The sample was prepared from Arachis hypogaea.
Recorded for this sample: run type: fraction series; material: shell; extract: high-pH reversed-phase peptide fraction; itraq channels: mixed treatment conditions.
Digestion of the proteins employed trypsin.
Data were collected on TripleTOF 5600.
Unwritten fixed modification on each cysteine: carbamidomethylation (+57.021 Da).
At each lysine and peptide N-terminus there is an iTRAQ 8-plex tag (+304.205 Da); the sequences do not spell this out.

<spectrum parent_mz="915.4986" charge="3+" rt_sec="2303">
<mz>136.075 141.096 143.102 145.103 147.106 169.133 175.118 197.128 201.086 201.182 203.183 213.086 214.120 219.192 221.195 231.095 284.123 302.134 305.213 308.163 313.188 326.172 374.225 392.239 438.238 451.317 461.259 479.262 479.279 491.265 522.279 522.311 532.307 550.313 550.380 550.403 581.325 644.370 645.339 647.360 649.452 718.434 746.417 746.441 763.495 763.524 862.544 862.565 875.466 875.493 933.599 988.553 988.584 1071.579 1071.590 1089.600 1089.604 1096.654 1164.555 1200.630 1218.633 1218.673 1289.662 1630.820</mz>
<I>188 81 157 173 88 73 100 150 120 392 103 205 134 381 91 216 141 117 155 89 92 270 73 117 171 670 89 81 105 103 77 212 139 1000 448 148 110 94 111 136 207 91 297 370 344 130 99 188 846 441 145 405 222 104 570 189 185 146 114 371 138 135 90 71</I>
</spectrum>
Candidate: SSAPVELTEAETEYAVNVVK
Chance of being right: 99%
Calculated mass: 2743.4741 Da | Share of listed intensity explained: 67% | Cleavages seen: 17 of 19 | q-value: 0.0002 | Order not shown by the fragments: E11-E13
Fragment matches: 550.31 is b3 | 875.47 is b6 | 451.32 is y1 | 1071.59 is b8-18 | 550.38 is y2 | 988.55 is b7 | 1200.63 is b9-18 | 746.44 is b5 | 763.50 is y4 | 326.17 is int. PVE | 231.10 is int. TE | 522.31 is a3 | 649.45 is y3 | 213.09 is int. TE-18 | 862.57 is y5 | 136.08 is Imm-Y | 1089.60 is b8 | 305.21 is whole tag | 197.13 is int. PV | 1096.65 is y7 | 933.60 is y6 | 284.12 is int. TEA-18 | 532.31 is b3-18 | 1218.63 is b9 | 647.36 is b4 | 214.12 is int. VN | 201.09 is int. EA | 302.13 is int. TEA | 392.24 is b1 | 479.28 is b2 | 718.43 is a5 | 1289.66 is b10 | 461.26 is b2-18 | 169.13 is int. PV-28 | 1630.82 is b13-18